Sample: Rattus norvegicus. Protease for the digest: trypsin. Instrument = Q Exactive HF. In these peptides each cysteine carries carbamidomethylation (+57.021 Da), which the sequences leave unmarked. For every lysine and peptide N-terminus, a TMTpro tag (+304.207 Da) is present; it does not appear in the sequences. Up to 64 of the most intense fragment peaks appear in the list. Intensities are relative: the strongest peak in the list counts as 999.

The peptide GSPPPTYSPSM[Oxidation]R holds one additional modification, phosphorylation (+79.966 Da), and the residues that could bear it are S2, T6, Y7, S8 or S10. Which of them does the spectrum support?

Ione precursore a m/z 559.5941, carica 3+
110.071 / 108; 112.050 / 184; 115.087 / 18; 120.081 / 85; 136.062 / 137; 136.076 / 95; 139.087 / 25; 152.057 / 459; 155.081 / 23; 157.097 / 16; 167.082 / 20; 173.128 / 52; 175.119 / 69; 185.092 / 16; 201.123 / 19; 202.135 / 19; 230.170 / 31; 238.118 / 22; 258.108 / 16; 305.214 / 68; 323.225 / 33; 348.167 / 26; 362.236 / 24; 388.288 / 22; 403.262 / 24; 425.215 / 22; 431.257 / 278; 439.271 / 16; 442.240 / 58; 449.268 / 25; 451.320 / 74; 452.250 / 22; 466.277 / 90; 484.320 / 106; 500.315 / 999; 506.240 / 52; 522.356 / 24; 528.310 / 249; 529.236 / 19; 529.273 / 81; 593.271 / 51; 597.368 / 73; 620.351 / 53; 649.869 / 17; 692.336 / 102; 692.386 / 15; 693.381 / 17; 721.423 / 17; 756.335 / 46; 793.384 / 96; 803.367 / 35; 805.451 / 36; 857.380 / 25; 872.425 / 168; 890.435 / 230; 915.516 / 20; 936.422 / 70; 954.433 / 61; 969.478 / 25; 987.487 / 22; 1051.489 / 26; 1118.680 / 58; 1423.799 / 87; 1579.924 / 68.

The site turns out to be S2: GS[Phospho]PPPTYSPSM[Oxidation]R. Judged by y7 at 857.380, y8 at 954.433 and y9 at 1051.489, the fit is to S2 and not to T6. S2 fits y6 at 756.335, y8 at 954.433 and y9 at 1051.489; the alternative, Y7, fails to. The observation of y5 at 593.271, y6 at 756.335 and y8 at 954.433 is consistent with S2 and inconsistent with S8.

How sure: 99%
Fragment matches: 136.076 [imm(Y)] | 175.119 [y1] | 305.214 [tag ion] | 362.236 [b1] | 431.257 [b2-H3PO4] | 442.240 [y4-CH4SO] | 506.240 [y4] | 528.310 [b3-H3PO4] | 529.236 [b2] | 529.273 [y5-CH4SO] | 593.271 [y5] | 692.336 [y6-CH4SO] | 756.335 [y6] | 793.384 [y7-CH4SO] | 857.380 [y7] | 890.435 [y8-CH4SO] | 936.422 [y8-H2O] | 954.433 [y8] | 987.487 [y9-CH4SO] | 1051.489 [y9]